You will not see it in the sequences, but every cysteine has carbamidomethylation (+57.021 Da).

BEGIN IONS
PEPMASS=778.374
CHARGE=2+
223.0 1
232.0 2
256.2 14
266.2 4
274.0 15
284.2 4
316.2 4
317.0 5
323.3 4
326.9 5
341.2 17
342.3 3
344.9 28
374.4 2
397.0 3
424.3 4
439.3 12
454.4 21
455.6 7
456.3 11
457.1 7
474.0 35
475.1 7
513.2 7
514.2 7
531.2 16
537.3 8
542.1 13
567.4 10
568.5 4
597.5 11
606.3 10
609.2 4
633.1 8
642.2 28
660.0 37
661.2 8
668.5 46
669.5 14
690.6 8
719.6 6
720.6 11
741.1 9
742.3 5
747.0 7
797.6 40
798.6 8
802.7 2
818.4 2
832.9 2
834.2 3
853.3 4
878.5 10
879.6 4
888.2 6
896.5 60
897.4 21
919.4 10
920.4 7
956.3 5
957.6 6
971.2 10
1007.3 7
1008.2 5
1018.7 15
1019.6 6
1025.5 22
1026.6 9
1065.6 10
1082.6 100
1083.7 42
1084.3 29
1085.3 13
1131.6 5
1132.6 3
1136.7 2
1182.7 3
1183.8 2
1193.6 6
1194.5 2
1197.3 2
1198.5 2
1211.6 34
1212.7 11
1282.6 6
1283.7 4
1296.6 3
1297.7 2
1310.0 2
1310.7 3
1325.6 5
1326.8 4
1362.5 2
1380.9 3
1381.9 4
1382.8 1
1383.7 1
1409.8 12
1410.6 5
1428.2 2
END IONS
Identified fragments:
ion	m/z
y2+ +HK	284.2
y3+ +G	341.2
y4+ +L	454.4
y5+ +I	567.4
y6+ +T	668.5
y7+ +E	797.6
y8+ +V	896.5
y9+ +E	1025.5
y10+ +G	1082.6
y10++	542.1
y11+ +E	1211.6
y11++	606.3
y12+ +A	1282.6
b2+ +(fo)-MN	274.0
b3+ +A	344.9
b4+ +E	474.0
b5+ +G	531.2
b6+ +E	660.0
b8+ +VE	888.2
b13+	1409.8
y2-H2O+	266.2
y3-H2O+	323.3
y8-H2O+	878.5
y10-NH3+	1065.6
y11-H2O+	1193.6
y11-H2O++	597.5
b2-H2O+	256.2
b4-H2O+	456.3
b5-NH3+	514.2
b6-H2O+	642.2
b7-H2O+	741.1
b10-H2O+	1084.3
a3+	317.0
y4+ isotope	455.6
b4+ isotope	475.1
y5+ isotope	568.5
b6+ isotope	661.2
y6+ isotope	669.5
y7+ isotope	798.6
y8-H2O+ isotope	879.6
y8+ isotope	897.4
y9+ isotope	1026.6
y10+ isotope	1083.7
b10-H2O+ isotope	1085.3
y11+ isotope	1212.7
y12+ isotope	1283.7
Top candidate: (fo)-MNAEGEVETILGHK (85%) / anything else (15%)
PTMs: formylation on the N-terminus
Monoisotopic mass: 1554.7348 Da
Bond coverage: 12 of 13
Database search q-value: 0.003
Protein match: Ribonuclease R (rnr, O32231)
Position in protein: 192-205
Organism: Bacillus subtilis
Neutral mass: 1554.733 Da

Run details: This sample is of Bacillus subtilis subsp. subtilis str. 168 origin. Digestion: trypsin. The mass spectrometer was Q Exactive Plus. Fragment m/z values are accurate only to about 0.5.